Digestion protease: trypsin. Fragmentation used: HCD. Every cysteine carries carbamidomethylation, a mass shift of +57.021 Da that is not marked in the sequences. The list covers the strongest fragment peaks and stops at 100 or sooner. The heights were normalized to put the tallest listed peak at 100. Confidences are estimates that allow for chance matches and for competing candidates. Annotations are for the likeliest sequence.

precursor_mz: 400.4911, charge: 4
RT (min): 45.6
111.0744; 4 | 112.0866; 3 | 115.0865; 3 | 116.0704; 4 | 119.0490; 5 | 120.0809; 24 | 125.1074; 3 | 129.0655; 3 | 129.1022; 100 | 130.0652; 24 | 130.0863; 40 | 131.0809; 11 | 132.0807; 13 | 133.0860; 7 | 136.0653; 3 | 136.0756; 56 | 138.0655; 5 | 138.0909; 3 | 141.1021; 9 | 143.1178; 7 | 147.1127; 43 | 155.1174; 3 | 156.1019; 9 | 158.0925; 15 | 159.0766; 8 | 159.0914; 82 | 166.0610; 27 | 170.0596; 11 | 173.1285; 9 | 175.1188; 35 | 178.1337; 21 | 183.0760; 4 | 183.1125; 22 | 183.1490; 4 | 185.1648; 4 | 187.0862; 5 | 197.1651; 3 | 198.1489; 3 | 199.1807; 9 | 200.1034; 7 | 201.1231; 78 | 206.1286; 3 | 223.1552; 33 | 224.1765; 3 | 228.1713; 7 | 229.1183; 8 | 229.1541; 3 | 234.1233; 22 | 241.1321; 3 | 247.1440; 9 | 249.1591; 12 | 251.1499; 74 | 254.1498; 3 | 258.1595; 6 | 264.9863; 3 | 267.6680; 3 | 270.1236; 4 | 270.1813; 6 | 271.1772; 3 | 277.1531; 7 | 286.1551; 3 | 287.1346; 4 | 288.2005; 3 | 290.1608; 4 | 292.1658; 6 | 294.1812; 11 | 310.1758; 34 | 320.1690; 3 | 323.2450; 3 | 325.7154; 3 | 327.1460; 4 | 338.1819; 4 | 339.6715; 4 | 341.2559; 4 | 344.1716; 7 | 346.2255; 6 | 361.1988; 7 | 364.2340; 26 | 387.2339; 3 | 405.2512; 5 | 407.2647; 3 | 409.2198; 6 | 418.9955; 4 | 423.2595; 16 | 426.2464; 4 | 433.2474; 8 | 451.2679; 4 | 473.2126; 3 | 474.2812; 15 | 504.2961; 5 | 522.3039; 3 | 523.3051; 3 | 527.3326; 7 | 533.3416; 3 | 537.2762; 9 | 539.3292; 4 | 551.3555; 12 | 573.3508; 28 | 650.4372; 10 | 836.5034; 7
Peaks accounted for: y1 (147.11), y2 (310.18), y3 (423.26), y4 (551.36), y5^2 (325.72), y6 (836.50), b3 (364.23), y1-18 (129.10), y1-17 (130.09), y2-18 (292.17), y3-18 (405.25), y4-18 (533.34), y4-17^2 (267.67), b3-18 (346.23), a2 (199.18), internal-SAQ (287.13), internal-HLS-18 (320.17), internal-HLS (338.18), internal-VKL (341.26), internal-HLSA (409.22), internal-LHLS (451.27), internal-SAQW (473.21), internal-WVKL (527.33), Y immonium (136.08), W immonium (159.09)
Proposed peptides:
1) LLHLSAQWVKLYK, good, 95%
Modifications: none
Bond coverage: 7 of 12
Observed mass: 1597.935 Da